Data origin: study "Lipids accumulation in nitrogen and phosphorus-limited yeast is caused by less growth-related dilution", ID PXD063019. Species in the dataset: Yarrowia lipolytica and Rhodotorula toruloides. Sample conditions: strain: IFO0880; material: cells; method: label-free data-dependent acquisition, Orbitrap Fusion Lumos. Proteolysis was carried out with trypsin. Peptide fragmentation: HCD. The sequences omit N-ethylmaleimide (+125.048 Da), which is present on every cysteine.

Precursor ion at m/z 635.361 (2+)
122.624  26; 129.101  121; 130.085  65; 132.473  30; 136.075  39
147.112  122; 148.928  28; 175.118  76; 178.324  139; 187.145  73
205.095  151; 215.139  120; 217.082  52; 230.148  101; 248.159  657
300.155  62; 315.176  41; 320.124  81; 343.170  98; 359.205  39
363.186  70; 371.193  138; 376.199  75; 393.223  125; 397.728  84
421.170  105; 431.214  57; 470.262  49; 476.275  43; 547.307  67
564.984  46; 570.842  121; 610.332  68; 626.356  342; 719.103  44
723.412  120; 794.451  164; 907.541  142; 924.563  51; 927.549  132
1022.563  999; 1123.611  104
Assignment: EGRPVAIALDTK [99%]
Modified residues: none
Formula: C55H96N16O18
Monoisotopic mass: 1268.7089 Da
Share of listed intensity explained: 72%
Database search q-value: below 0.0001
Specificity: one end was not made by the enzyme
Order not shown by the fragments: G2-R3, P4-A6
Fragment annotation:
- y1-H2O, 129.101
- y1-NH3, 130.085
- y1, 147.112
- internal DT, 217.082
- y2-H2O, 230.148
- y2, 248.159
- internal ALD, 300.155
- a3, 315.176
- b3, 343.170
- y3, 363.186
- b8^2, 397.728
- y4, 476.275
- y5, 547.307
- y11^2, 570.842
- b6, 610.332
- prec-H2O^2, 626.356
- b7, 723.412
- b8, 794.451
- b9, 907.541
- y9, 927.549
- b10, 1022.563
- b11, 1123.611